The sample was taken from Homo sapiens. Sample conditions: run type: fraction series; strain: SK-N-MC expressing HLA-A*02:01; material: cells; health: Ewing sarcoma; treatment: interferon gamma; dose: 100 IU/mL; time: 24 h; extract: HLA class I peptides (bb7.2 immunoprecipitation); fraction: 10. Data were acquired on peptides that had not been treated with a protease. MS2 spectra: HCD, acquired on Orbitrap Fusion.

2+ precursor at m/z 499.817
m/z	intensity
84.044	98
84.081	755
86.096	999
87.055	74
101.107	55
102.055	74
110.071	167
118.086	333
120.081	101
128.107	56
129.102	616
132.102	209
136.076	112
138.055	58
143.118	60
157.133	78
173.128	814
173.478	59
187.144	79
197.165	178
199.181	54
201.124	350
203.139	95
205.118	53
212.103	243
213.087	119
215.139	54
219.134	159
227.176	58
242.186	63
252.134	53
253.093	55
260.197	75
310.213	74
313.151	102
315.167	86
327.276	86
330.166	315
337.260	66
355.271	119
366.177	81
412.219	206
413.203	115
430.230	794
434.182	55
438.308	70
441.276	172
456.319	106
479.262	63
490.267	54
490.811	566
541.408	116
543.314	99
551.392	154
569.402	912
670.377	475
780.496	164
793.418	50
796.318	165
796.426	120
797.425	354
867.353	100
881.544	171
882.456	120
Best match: KILTIPNTV
How sure: firm
Competing matches: none found
Elemental formula: C46H83N11O13; Backbone bonds with an ion: 6 of 8; Source protein: Mediator of RNA polymerase II transcription subunit 23 (MED23, Q9ULK4); Protein positions: 144-152; Organism: Homo sapiens; Observed mass: 997.619 Da; Order taken from the database: K1-I2, P6-N7
Assigned peaks:
y1 118.086
y2 219.134
y4 430.230
y5 543.314
b2 242.186
b3 355.271
b4 456.319
b5 569.402
b7 780.496
b8 881.544
b8++ 441.276
y2-H2O 201.124
y3-H2O 315.167
y4-H2O 412.219
y4-NH3 413.203
b3-H2O 337.260
b4-H2O 438.308
b5-H2O 551.392
a1 101.107
a3 327.276
a5 541.408
precursor-H2O++ 490.811
int. LT-CO 187.144
int. IL-CO 199.181
int. PN 212.103
int. LT 215.139
int. IL 227.176
int. PNT 313.151
imm K-NH3 84.081
imm L/I 86.096
imm N 87.055